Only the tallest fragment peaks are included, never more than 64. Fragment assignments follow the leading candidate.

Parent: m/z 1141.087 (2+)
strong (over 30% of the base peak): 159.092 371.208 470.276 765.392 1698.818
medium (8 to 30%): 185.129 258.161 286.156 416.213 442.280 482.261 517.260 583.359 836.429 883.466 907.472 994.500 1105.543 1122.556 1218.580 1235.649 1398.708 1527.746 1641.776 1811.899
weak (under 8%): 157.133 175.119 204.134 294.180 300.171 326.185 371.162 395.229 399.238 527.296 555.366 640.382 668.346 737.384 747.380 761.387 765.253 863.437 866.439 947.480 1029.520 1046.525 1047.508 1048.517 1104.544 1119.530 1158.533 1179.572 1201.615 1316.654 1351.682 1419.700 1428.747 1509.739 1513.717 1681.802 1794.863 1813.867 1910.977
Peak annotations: 157.133 is a2 | 159.092 is imm. W | 185.129 is b2 | 258.161 is int. WV-CO | 286.156 is int. WV | 294.180 is y2 | 300.171 is int. IW | 371.208 is b3 | 395.229 is y3 | 399.238 is int. IWV | 442.280 is a4 | 470.276 is b4 | 482.261 is y4 | 555.366 is a5 | 583.359 is b5 | 640.382 is b6 | 668.346 is y5 | 747.380 is y6-H2O | 765.392 is y6 | 836.429 is y7 | 866.439 is b8-NH3 | 883.466 is b8 | 907.472 is y8 | 947.480 is y17-NH3^2 | 994.500 is y9 | 1046.525 is b9 | 1104.544 is y10-H2O | 1122.556 is y10 | 1235.649 is y11 | 1398.708 is y12 | 1509.739 is y13-H2O | 1527.746 is y13 | 1641.776 is y14 | 1698.818 is y15 | 1794.863 is y16-NH3 | 1811.899 is y16 | 1910.977 is y17
Peptide: AIWVLGNEYLQSAAPWSTFK
How sure: confident
Mods: none
Chemical formula: C109H157N25O29
Calculated mass: 2280.1579 Da
Bonds covered: 17 of 19
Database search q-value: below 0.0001
Source protein: Methionine--tRNA ligase (metG, A1B3P3)
Taxon: Paracoccus denitrificans
Neutral mass: 2280.159 Da
Order not fixed by the main ion series: A1-I2, F19-K20

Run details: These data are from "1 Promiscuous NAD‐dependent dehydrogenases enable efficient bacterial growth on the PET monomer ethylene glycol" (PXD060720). The biological material was derived from Paracoccus denitrificans SD1. Experimental condition: material: cells. Enzymatic digestion was performed using trypsin. The peptide ions were fragmented by HCD; the mass spectrometer was Orbitrap Exploris 480.